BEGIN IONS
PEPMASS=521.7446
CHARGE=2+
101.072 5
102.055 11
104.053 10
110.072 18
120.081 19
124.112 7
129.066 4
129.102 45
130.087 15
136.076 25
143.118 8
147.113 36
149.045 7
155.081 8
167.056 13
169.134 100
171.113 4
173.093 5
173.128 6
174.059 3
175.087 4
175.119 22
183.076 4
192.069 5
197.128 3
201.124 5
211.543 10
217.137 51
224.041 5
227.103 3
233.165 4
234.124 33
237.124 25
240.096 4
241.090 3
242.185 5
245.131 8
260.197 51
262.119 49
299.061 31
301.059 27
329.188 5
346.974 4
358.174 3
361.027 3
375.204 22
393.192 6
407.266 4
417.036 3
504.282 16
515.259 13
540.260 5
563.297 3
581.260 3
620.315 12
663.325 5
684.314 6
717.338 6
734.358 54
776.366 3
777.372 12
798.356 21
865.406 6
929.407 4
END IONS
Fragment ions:
ion	m/z
imm(M)	104.053
imm(F)	120.081
y1	175.119
a2	217.137
b2	245.131
y4-17^2+	262.119
y3	393.192
y4	540.260
y5-64	563.297
y6-64	620.315
y6	684.314
y7-64	734.358
y7	798.356
Peptide call: LMNGSFAM[Oxidation]R
Confidence: 99%
Precursor mass error: +1.0 ppm; Neutral mass: 1041.475 Da

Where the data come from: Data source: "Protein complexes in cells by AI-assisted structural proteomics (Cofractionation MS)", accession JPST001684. Sample species: Bacillus subtilis subsp. subtilis str. 168. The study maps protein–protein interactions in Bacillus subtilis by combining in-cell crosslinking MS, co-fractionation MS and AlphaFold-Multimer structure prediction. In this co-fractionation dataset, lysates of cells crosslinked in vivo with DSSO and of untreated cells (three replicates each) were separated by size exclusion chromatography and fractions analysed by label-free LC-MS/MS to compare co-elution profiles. Sample conditions: strain: 168. The protease used was trypsin. Tandem mass spectra were obtained on Q Exactive.